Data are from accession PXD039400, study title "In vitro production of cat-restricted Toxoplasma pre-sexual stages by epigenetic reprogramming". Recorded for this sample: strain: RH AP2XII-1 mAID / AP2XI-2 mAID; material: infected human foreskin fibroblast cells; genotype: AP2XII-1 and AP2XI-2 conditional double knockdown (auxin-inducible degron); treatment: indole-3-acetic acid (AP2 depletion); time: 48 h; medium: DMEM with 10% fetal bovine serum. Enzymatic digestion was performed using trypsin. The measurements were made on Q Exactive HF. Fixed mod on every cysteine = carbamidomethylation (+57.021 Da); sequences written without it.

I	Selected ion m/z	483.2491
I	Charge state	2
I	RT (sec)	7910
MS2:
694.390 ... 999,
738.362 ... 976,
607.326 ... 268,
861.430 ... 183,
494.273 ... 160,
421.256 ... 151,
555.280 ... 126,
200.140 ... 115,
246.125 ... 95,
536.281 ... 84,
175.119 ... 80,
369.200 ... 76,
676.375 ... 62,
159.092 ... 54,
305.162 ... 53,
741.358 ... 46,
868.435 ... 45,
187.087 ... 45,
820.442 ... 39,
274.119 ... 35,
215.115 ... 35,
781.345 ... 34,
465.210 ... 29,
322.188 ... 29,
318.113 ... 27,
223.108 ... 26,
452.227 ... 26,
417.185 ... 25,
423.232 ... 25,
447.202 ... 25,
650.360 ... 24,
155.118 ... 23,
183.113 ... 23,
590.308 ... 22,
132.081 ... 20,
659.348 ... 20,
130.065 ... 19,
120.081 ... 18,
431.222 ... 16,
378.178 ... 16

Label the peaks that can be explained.
m/z 120.08: F immonium
m/z 175.12: y1
m/z 200.14: a2
m/z 305.16: y2-17
m/z 318.11: int(MAD)
m/z 322.19: y2
m/z 421.26: y3
m/z 536.28: y4
m/z 607.33: y5
m/z 738.36: y6

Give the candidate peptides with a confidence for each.
NIMADVFR (99%)

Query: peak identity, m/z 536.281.
m/z 536.281 is labelled y4, which refers to the last 4 residues (DVFR), charge 1+.

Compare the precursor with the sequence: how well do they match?
Against the calculated m/z of 483.2473, the error is +3.7 ppm.